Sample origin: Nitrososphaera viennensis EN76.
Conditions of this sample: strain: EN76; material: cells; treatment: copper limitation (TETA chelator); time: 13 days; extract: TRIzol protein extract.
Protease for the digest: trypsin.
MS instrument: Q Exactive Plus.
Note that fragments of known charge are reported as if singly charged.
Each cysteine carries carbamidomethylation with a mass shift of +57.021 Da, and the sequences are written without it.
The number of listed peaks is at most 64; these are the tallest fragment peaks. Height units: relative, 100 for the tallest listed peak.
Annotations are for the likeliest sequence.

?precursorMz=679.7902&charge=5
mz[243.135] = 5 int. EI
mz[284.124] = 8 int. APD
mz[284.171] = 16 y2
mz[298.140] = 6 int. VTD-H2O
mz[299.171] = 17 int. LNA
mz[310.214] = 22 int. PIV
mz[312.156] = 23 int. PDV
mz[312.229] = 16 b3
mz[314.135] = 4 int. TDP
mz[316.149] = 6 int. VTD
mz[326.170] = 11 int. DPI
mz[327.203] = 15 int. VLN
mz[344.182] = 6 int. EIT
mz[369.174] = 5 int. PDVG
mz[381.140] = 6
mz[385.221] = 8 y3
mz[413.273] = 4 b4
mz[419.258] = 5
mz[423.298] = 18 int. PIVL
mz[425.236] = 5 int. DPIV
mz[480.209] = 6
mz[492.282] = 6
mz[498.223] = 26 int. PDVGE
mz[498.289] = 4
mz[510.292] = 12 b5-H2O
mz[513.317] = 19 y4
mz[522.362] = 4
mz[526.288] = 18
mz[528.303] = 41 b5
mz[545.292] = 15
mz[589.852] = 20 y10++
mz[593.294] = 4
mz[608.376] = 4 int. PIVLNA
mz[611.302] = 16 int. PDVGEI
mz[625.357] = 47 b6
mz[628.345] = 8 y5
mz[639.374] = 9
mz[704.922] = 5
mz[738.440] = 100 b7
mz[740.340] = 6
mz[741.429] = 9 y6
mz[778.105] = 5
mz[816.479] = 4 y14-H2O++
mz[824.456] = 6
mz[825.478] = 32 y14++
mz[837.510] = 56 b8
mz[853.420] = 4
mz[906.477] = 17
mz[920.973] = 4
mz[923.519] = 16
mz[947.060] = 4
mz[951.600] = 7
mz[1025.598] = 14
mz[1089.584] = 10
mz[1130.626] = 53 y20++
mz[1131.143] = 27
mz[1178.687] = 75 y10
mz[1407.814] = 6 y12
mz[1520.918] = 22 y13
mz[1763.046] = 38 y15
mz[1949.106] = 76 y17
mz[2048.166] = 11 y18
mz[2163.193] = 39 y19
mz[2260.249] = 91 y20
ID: IVVTDPIVLNAPDVGEIEITKPINLIDKTHK
Estimated probability: 99%
Molecular formula: C154H260N38O47 | Precursor error: +0.7 ppm | Explained intensity: 83% | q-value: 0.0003 | Protein match: Uncharacterized protein (NVIE_001500, A0A060HFG1) | Neutral mass: 3393.915 Da | Order taken from the database: I1-V3, L9-A11, G15-E16, T20-K21, P22-L25, H30-K31